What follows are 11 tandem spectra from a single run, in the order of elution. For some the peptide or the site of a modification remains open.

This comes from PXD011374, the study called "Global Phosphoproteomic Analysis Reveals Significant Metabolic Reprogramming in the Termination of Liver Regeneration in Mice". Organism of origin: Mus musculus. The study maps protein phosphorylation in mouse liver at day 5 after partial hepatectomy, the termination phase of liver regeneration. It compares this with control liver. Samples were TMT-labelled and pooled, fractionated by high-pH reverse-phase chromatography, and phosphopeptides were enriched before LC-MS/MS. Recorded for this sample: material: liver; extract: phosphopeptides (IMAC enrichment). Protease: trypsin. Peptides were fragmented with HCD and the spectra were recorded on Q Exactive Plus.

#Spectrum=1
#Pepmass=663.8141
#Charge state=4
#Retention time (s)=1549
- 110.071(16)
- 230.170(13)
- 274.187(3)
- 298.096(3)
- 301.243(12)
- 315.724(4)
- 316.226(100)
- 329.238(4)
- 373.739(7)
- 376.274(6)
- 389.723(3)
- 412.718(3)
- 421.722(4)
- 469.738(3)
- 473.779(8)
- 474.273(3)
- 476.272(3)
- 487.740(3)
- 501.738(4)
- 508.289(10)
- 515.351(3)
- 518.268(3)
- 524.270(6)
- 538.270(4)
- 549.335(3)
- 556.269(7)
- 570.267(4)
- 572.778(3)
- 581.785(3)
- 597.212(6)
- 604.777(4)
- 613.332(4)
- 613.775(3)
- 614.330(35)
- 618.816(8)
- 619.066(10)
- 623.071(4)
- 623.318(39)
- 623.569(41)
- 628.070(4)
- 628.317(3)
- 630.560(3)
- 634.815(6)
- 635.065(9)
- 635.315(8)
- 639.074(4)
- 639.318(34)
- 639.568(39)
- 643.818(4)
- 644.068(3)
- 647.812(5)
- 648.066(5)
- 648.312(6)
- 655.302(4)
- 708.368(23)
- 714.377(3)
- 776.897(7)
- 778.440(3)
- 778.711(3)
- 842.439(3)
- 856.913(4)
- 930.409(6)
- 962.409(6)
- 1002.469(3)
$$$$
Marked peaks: 376.274: y1 +K[+229.1629]; 316.226: y3++ +VR; 373.739: y4++ +D; 473.779: y6++ +AE; 329.238: b1 +[+229.1629]-V; 476.272: b2 +M[+15.9949]; 613.332: b3 +H; 714.377: b4 +T; 842.439: b5 +Q; 421.722: b5++; 1002.469: b6 +C[+57.0215]; 501.738: b6++; 570.267: b7++ +H; 515.351: y2-NH3; 508.289: y7-H3PO4++; 614.330: y9-H3PO4++; 708.368: y11-H3PO4++; 776.897: y12-H3PO4++; 856.913: y13-H3PO4++; 549.335: b3-CH4SO; 778.440: b5-CH4SO; 412.718: b5-H2O++; 604.777: b8-H2O++; 655.302: b9-H2O++; 962.409: b15-H3PO4++; 301.243: a1; 639.318: precursor-H3PO4++++; 647.812: precursor-CH4SO++++; 298.096: C[+57.0215]H internal; 110.071: immonium H; 230.170: intact tag; 639.568: precursor-H3PO4++++ isotope; 648.066: precursor-CH4SO++++ isotope; 648.312: precursor-CH4SO++++ 2nd isotope
Suggested sequence: [+229.1629]-VM[+15.9949]HTQC[+57.0215]HSTPDS[+79.9663]AEDVRK[+229.1629] (85%); [+229.1629]-VM[+15.9949]HTQC[+57.0215]HS[+79.9663]TPDSAEDVRK[+229.1629] (10%); [+229.1629]-VM[+15.9949]HTQC[+57.0215]HST[+79.9663]PDSAEDVRK[+229.1629] (5%)
Localization is not certain.
Modified residues: a TMT 6/10/11-plex tag on the N-terminus, oxidation on M2, carbamidomethylation on C6, phosphorylation on S12 and a TMT 6/10/11-plex tag on K18
Calculated monoisotopic mass: 2651.2239 Da
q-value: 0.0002
Taxon: Mus musculus

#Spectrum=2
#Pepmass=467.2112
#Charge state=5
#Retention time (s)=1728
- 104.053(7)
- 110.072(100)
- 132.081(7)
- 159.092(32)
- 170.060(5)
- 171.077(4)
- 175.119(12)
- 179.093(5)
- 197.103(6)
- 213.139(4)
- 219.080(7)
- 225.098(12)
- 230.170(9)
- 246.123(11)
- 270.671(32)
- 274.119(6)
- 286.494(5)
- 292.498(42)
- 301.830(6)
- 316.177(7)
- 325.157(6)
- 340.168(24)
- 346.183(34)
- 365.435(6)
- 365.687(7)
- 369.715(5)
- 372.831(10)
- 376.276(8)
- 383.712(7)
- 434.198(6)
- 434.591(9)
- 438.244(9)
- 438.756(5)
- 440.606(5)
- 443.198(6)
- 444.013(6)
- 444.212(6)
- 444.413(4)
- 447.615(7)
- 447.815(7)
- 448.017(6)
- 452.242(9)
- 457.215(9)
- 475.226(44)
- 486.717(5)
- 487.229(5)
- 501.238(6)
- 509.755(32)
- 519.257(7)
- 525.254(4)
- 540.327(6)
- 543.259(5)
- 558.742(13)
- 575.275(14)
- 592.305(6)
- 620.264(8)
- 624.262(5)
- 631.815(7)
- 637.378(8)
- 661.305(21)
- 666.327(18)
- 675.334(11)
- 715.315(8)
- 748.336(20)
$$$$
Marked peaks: 175.119: y1 +R; 346.183: y3 +GN; 475.226: y4 +E; 661.305: y5 +W; 748.336: y6 +S; 443.198: y7++ +H; 486.717: y8++ +S; 543.259: y9++ +L; 558.742: b7++; 372.831: b7+++; 624.262: b8++ +M; 457.215: y4-H2O; 434.198: y7-H2O++; 383.712: b5-H3PO4++; 452.242: b6-H3PO4++; 509.755: b7-H3PO4++; 575.275: b8-H3PO4++; 631.815: b9-H3PO4++; 675.334: b10-H3PO4++; 715.315: b10-H2O++; 447.615: precursor-H3PO4^5; 197.103: HS-CO internal; 225.098: HS internal; 246.123: SW-CO internal; 274.119: SW internal; 104.053: immonium M; 110.072: immonium H; 159.092: immonium W; 230.170: intact tag; 447.815: precursor-H3PO4^5 isotope; 448.017: precursor-H3PO4^5 2nd isotope
Suggested sequence: [+229.1629]-S[+79.9663]RHSSHDMLSHSWEGNR (40%); [+229.1629]-SRHS[+79.9663]SHDMLSHSWEGNR (30%); [+229.1629]-SRHSS[+79.9663]HDMLSHSWEGNR (30%)
Localization is not certain.
Taxon: Mus musculus

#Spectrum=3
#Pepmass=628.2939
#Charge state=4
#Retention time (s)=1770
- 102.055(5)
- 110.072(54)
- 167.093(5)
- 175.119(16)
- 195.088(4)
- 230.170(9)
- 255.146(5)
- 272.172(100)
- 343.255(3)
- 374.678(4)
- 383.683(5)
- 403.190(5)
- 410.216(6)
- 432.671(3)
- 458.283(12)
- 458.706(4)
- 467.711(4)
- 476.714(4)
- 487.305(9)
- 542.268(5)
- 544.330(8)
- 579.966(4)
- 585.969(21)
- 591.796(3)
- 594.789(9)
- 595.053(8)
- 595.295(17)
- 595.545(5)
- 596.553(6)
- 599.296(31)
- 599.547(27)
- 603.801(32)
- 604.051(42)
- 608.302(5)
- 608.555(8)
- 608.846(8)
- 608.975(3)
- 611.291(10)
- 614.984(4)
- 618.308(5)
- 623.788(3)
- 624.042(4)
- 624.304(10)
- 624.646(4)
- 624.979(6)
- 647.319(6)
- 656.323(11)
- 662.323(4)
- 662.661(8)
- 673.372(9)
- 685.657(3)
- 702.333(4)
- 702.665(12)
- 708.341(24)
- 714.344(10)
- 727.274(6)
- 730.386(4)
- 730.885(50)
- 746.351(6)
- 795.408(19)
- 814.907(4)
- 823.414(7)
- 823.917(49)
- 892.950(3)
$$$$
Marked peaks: 175.119: y1 +R; 272.172: y2 +P; 727.274: y6; 432.671: y7++ +H; 343.255: b1 +[+229.1629]-I; 458.283: b2 +D; 487.305: b5++ +ASK[+229.1629]; 544.330: b6++ +N; 608.846: b7++ +E; 673.372: b8++ +E; 730.885: b9++ +D; 795.408: b10++ +E; 823.917: b11++ +G; 595.295: b12+++ +H; 624.304: b13+++ +S; 662.323: b14+++ +N; 255.146: y2-NH3; 542.268: y5-H3PO4; 383.683: y7-H3PO4++; 476.714: y9-H3PO4++; 814.907: b11-H2O++; 603.801: precursor-H3PO4++++; 623.788: precursor-H2O++++; 624.042: precursor-NH3++++; 167.093: GH-CO internal; 195.088: GH internal; 102.055: immonium E; 110.072: immonium H; 230.170: intact tag; 604.051: precursor-H3PO4++++ isotope; 662.661: b14+++ isotope
Suggested sequence: [+229.1629]-IDASK[+229.1629]NEEDEGHSNSS[+79.9663]PR (90%); [+229.1629]-IDASK[+229.1629]NEEDEGHSNS[+79.9663]SPR (5%)
Localization is not certain.
Modified residues: a TMT 6/10/11-plex tag on the N-terminus, a TMT 6/10/11-plex tag on K5 and phosphorylation on S16
Calculated monoisotopic mass: 2509.1488 Da
Taxon: Mus musculus

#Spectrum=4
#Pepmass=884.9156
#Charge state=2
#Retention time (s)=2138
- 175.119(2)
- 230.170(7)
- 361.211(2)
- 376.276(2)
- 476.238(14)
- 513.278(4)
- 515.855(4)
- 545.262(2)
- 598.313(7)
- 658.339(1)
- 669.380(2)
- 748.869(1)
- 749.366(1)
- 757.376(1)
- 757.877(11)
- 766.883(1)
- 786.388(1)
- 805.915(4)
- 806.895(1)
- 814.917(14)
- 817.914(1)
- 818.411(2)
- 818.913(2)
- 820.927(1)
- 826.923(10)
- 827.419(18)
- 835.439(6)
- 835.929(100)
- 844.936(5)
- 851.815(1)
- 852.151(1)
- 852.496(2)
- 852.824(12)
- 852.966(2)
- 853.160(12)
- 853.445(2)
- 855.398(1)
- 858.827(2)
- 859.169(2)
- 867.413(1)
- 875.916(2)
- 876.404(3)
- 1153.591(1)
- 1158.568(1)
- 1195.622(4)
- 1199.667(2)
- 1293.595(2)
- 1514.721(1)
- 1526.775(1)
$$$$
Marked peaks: 175.119: y1 +R; 513.278: y5; 669.380: y6 +R; 1293.595: y12; 361.211: b1 +[+229.1629]-M; 476.238: b2 +D; 1195.622: y12-H3PO4; 598.313: y12-H3PO4++; 545.262: b3-H3PO4; 658.339: b4-H3PO4; 1158.568: b9-H3PO4; 748.869: b13-H3PO4++; 835.929: precursor-H3PO4++; 875.916: precursor-H2O++; 876.404: precursor-NH3++; 230.170: intact tag; 749.366: b13-H3PO4++ isotope
Suggested sequence: [+229.1629]-MDS[+79.9663]IAGSERPGPSR (90%); [+229.1629]-MDSIAGS[+79.9663]ERPGPSR (10%)
Localization is not certain.
Modified residues: a TMT 6/10/11-plex tag on the N-terminus and phosphorylation on S3
Calculated monoisotopic mass: 1767.8178 Da
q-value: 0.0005
Taxon: Mus musculus

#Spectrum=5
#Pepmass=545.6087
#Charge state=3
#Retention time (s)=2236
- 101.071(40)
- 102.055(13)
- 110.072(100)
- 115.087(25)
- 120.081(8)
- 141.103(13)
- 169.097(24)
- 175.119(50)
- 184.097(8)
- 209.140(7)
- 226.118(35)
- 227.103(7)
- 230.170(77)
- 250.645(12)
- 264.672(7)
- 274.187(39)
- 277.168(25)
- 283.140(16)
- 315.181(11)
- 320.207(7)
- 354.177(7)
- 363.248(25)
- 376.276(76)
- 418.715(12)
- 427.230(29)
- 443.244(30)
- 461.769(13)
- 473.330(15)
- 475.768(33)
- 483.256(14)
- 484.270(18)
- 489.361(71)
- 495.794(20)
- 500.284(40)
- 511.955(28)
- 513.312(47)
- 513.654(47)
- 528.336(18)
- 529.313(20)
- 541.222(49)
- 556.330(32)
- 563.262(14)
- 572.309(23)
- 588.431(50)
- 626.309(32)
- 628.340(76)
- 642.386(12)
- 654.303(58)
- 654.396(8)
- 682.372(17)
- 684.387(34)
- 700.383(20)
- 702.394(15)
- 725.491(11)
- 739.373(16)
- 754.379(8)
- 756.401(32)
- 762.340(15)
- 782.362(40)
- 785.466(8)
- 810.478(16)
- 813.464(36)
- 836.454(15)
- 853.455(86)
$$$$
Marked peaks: 175.119: y1 +R; 274.187: y2 +V; 500.284: y4 +PE; 250.645: y4++; 628.340: y6 +GA; 756.401: y7 +Q; 853.455: y8 +P; 427.230: y8++; 541.222: b3 +[+229.1629]-SS[+79.9663]G; 654.303: b4 +L; 782.362: b5 +Q; 483.256: y4-NH3; 739.373: y7-NH3; 418.715: y8-NH3++; 443.244: b3-H3PO4; 556.330: b4-H3PO4; 684.387: b5-H3PO4; 626.309: a4; 226.118: GAP internal; 283.140: PQG internal; 354.177: QPQ internal; 101.071: immonium Q; 102.055: immonium E; 230.170: intact tag
Suggested sequence: [+229.1629]-SS[+79.9663]GLQPQGAPEVR (70%); [+229.1629]-S[+79.9663]SGLQPQGAPEVR (25%)
Localization is not certain.
Taxon: Mus musculus

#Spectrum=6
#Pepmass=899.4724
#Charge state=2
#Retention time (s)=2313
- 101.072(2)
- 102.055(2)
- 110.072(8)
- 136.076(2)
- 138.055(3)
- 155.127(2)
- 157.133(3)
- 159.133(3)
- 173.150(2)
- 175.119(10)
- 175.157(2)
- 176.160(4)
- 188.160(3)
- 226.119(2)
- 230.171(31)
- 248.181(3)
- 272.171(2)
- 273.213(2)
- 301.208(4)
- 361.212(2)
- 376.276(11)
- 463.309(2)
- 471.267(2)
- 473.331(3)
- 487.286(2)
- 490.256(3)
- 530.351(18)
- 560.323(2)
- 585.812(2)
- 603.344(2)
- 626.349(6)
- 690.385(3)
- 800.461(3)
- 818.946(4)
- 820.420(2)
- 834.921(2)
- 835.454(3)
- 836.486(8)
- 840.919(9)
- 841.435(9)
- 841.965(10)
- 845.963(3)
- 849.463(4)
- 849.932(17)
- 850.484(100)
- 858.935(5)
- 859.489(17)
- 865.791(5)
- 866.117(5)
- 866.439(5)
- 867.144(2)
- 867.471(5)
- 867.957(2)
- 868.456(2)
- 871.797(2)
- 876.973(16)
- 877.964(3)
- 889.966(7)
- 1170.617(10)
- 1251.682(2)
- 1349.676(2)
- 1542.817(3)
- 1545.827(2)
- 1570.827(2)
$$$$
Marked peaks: 376.276: y1 +K[+229.1629]; 530.351: y3 +PG; 361.212: b1 +[+229.1629]-M; 490.256: b2 +E; 603.344: b3 +L; 1170.617: b9-H3PO4; 585.812: b9-H3PO4++; 850.484: precursor-H3PO4++; 102.055: immonium E; 230.171: intact tag
Suggested sequence: [+229.1629]-MELSPSRAS[+79.9663]PGK[+229.1629] (75%); [+229.1629]-MELSPS[+79.9663]RASPGK[+229.1629] (10%); [+229.1629]-MELS[+79.9663]PSRASPGK[+229.1629] (5%)
Localization is not certain.
Taxon: Mus musculus

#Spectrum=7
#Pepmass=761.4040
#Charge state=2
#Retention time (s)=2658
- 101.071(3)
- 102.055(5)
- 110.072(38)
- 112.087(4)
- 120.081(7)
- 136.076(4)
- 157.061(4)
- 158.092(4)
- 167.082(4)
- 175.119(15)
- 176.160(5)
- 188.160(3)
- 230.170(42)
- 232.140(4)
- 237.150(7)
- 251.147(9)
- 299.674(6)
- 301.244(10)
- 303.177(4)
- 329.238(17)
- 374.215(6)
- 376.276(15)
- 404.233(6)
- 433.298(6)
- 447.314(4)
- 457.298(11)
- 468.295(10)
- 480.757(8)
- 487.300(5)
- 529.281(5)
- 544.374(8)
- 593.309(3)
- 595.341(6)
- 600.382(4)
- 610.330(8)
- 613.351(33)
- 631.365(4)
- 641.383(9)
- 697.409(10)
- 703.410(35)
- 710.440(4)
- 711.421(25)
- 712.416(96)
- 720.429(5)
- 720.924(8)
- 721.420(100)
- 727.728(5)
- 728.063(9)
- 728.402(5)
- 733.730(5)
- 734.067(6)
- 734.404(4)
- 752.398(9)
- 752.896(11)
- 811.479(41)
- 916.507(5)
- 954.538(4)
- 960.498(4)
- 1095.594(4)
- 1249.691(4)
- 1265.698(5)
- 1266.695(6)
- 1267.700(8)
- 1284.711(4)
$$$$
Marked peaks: 175.119: y1 +R; 232.140: y2 +G; 303.177: y3 +A; 374.215: y4 +A; 487.300: y5 +L; 600.382: y6 +L; 811.479: y8 +PN; 329.238: b1 +[+229.1629]-V; 457.298: b2 +Q; 158.092: y1-NH3; 1095.594: y11-H3PO4; 613.351: b4-H3PO4; 301.244: a1; 712.416: precursor-H3PO4++; 752.398: precursor-H2O++; 752.896: precursor-NH3++; 101.071: immonium Q; 112.087: immonium R-NH3; 230.170: intact tag
Suggested sequence: [+229.1629]-VQSS[+79.9663]PNLLAAGR (80%); [+229.1629]-VQS[+79.9663]SPNLLAAGR (15%)
Localization is not certain.
Taxon: Mus musculus

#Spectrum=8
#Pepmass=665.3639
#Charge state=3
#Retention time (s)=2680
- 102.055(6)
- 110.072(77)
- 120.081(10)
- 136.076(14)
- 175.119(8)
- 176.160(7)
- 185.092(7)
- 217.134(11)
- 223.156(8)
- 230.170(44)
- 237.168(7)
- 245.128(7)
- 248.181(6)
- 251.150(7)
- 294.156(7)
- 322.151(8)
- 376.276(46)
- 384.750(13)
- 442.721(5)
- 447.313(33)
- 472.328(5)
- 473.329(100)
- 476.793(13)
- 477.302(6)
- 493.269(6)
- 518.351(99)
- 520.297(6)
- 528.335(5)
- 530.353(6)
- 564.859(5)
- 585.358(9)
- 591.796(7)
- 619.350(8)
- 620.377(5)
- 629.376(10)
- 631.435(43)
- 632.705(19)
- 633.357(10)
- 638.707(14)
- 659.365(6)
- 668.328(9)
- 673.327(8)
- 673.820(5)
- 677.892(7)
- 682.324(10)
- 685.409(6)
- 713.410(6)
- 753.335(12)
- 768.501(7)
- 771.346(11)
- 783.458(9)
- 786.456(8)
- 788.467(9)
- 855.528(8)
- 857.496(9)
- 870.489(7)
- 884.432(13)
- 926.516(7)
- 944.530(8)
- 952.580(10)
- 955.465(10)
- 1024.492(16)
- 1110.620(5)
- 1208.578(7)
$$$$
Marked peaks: 376.276: y1 +K[+229.1629]; 447.313: y2 +A; 518.351: y3 +A; 631.435: y4 +I; 768.501: y5 +H; 384.750: y5++; 855.528: y6 +S; 952.580: y7 +P; 476.793: y7++; 771.346: b5; 884.432: b6 +L; 955.465: b7 +A; 682.324: b11++; 753.335: b5-H2O; 786.456: b6-H3PO4; 857.496: b7-H3PO4; 944.530: b8-H3PO4; 1024.492: b8-H2O; 1208.578: b10-H2O; 673.327: b11-H2O++; 632.705: precursor-H3PO4+++; 659.365: precursor-H2O+++; 185.092: SP internal; 223.156: HI-CO internal; 251.150: HI internal; 322.151: PSH internal; 110.072: immonium H; 230.170: intact tag
Suggested sequence: [+229.1629]-S[+79.9663]SSSLLASPSHIAAK[+229.1629] (35%); [+229.1629]-SSS[+79.9663]SLLASPSHIAAK[+229.1629] (35%); [+229.1629]-SS[+79.9663]SSLLASPSHIAAK[+229.1629] (25%); [+229.1629]-SSSS[+79.9663]LLASPSHIAAK[+229.1629] (5%)
Localization is not certain.
Taxon: Mus musculus

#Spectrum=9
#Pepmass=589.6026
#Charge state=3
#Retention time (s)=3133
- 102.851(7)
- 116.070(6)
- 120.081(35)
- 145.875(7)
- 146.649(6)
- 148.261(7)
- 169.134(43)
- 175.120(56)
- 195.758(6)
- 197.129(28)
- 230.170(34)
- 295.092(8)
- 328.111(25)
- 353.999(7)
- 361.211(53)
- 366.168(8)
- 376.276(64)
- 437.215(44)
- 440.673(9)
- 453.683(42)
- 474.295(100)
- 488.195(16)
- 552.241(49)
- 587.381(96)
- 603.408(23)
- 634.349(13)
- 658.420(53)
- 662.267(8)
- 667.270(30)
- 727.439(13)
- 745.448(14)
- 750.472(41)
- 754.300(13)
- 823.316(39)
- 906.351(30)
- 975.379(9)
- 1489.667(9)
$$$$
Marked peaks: 175.120: y1 +R; 437.215: y3 +FD; 552.241: y4 +D; 667.270: y5 +D; 754.300: y6 +S; 361.211: b1 +[+229.1629]-M; 474.295: b2 +L; 587.381: b3 +L; 658.420: b4 +A; 745.448: b5 +S; 823.316: y7-H3PO4; 727.439: b5-H2O; 120.081: immonium F; 230.170: intact tag
Suggested sequence: [+229.1629]-MLLASTS[+79.9663]SDDFDR (90%)
Modified residues: a TMT 6/10/11-plex tag on the N-terminus and phosphorylation on S7
Calculated monoisotopic mass: 1765.7797 Da
Taxon: Mus musculus

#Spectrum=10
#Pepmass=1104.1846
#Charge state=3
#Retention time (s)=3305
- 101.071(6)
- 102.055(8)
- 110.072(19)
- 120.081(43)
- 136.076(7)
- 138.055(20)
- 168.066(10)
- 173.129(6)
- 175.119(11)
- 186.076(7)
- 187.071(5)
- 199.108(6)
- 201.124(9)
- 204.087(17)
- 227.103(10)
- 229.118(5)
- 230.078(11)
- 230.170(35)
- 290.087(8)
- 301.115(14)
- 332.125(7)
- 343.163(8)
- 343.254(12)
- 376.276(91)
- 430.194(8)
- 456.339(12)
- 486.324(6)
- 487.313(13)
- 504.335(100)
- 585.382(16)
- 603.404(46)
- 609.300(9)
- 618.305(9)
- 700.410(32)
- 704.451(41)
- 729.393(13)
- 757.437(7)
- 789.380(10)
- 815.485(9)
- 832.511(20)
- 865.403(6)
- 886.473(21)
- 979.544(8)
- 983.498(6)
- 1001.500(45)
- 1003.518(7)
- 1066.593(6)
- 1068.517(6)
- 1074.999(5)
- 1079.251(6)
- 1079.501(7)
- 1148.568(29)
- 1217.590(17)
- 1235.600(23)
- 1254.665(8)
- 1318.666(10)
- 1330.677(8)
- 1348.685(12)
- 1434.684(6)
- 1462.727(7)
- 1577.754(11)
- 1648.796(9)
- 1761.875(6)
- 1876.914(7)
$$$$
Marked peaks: 376.276: y1 +K[+229.1629]; 504.335: y2 +Q; 603.404: y3 +V; 704.451: y4 +T; 832.511: y5 +Q; 979.544: y6 +M[+15.9949]; 343.254: b1 +[+229.1629]-L; 456.339: b2 +L; 585.382: b3 +E; 700.410: b4 +D; 757.437: b5 +G; 886.473: b6 +E; 1001.500: b7 +D; 1148.568: b8 +F; 1235.600: b9 +S; 1348.685: b10 +L; 1462.727: b11 +N; 1577.754: b12 +D; 1648.796: b13 +A; 1761.875: b14 +L; 1876.914: b15 +D; 486.324: y2-H2O; 487.313: y2-NH3; 815.485: y5-NH3; 983.498: b7-H2O; 1217.590: b9-H2O; 1330.677: b10-H2O; 173.129: SL-CO internal; 187.071: GE internal; 201.124: SL internal; 229.118: LD internal; 230.078: ND internal; 301.115: NDA internal; 343.163: LND internal; 430.194: SLND internal; 101.071: immonium Q; 102.055: immonium E; 120.081: immonium F; 230.170: intact tag
Suggested sequence: [+229.1629]-LLEDGEDFSLNDALDS[+79.9663]SNSM[+15.9949]QTVQK[+229.1629] (45%); [+229.1629]-LLEDGEDFSLNDALDSS[+79.9663]NSM[+15.9949]QTVQK[+229.1629] (40%); [+229.1629]-LLEDGEDFSLNDALDSSNS[+79.9663]M[+15.9949]QTVQK[+229.1629] (10%)
Localization is not certain.
Taxon: Mus musculus

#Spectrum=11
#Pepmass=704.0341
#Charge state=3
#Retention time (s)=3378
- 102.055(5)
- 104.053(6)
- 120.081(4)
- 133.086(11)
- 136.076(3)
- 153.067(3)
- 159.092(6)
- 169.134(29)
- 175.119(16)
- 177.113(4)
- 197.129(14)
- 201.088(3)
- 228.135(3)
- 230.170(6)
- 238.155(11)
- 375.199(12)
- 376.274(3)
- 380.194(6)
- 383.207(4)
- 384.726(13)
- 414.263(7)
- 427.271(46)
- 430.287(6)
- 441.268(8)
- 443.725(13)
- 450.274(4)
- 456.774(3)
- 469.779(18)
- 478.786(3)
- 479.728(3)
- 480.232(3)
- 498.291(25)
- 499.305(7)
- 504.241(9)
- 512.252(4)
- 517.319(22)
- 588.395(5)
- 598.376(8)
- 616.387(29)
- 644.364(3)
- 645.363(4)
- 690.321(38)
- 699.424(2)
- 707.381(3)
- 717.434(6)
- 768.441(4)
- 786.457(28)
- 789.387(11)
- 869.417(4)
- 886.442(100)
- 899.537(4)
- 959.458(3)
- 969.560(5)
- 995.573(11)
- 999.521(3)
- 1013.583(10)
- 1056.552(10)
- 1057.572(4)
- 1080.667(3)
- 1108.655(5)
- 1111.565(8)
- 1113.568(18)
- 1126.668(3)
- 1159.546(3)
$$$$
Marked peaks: 175.119: y1 +R; 375.199: y3 +AE; 504.241: y4 +E; 690.321: y5 +W; 789.387: y6 +V; 886.442: y7 +P; 443.725: y7++; 999.521: y8 +L; 1056.552: y9 +G; 1113.568: y10 +G; 430.287: b2 +[+229.1629]-SL; 517.319: b3 +S; 616.387: b4 +V; 717.434: b5 +T; 1111.565: b9; 869.417: y7-NH3; 499.305: b3-H2O; 598.376: b4-H2O; 699.424: b5-H2O; 786.457: b6-H3PO4; 899.537: b7-H3PO4; 1013.583: b9-H3PO4; 1126.668: b10-H3PO4; 588.395: a4; 169.134: PV-CO internal; 197.129: PV internal; 201.088: EA internal; 228.135: LGG internal; 383.207: PVW internal; 512.252: PVWE internal; 102.055: immonium E; 159.092: immonium W; 230.170: intact tag
Suggested sequence: [+229.1629]-SLSVTS[+79.9663]LGGLPVWEAER (98%)
Modified residues: a TMT 6/10/11-plex tag on the N-terminus and phosphorylation on S6
Calculated monoisotopic mass: 2109.0710 Da
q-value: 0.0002
Taxon: Mus musculus